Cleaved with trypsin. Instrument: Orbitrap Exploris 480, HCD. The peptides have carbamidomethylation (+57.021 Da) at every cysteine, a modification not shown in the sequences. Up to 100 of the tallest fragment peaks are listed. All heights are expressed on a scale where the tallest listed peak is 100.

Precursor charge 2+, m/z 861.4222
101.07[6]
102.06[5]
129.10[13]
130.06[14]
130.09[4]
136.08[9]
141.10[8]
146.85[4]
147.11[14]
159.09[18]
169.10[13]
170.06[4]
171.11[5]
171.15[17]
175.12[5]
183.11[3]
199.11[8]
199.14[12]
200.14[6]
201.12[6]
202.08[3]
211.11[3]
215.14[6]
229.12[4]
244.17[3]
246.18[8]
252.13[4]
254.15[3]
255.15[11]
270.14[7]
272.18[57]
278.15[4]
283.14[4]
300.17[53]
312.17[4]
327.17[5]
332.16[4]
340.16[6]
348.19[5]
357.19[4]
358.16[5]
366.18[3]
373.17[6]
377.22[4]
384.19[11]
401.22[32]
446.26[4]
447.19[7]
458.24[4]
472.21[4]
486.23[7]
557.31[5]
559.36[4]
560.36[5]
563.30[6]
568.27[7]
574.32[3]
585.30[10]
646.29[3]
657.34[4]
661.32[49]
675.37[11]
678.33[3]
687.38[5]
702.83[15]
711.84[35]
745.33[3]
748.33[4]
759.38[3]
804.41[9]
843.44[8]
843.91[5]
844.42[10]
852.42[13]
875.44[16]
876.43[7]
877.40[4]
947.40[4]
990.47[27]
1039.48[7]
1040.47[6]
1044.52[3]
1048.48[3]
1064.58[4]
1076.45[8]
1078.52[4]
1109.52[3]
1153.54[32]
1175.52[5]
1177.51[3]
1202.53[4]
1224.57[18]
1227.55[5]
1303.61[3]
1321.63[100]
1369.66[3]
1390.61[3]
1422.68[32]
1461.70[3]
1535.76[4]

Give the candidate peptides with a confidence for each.
WLTPAYDAETQAEVK [99%]

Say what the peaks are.
147.11: y1, 246.18: y2, 446.26: y4, 574.32: y5, 675.37: y6, 804.41: y7, 875.44: y8, 990.47: y9, 1153.54: y10, 1224.57: y11, 1321.63: y12, 661.32: y12^2, 1422.68: y13, 711.84: y13^2, 1535.76: y14, 300.17: b2, 401.22: b3, 129.10: y1-H2O, 130.09: y1-NH3, 568.27: y10-H2O^2, 1303.61: y12-H2O, 702.83: y13-H2O^2, 759.38: y14-H2O^2, 272.18: a2, 852.42: prec-H2O^2, 141.10: int. PA-CO, 169.10: int. PA, 171.11: int. TP-CO, 199.11: int. TP, 201.12: int. EV-CO, 215.14: int. LT, 229.12: int. EV, 252.13: int. TPA-H2O, 270.14: int. TPA, 332.16: int. PAY, 447.19: int. PAYD, 102.06: immonium E, 136.08: immonium Y, 159.09: immonium W

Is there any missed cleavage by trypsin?
It has none.

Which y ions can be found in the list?
y1, y2, y4, y5, y6, y7, y8, y9, y10, y11, y12, y13 and y14.

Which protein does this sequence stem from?
Phosphoglucomutase phosphomannomutase (BT_1548, Q8A7H6, Bacteroides thetaiotaomicron), residues 17 to 31; it is shared, with other genes numbering 10.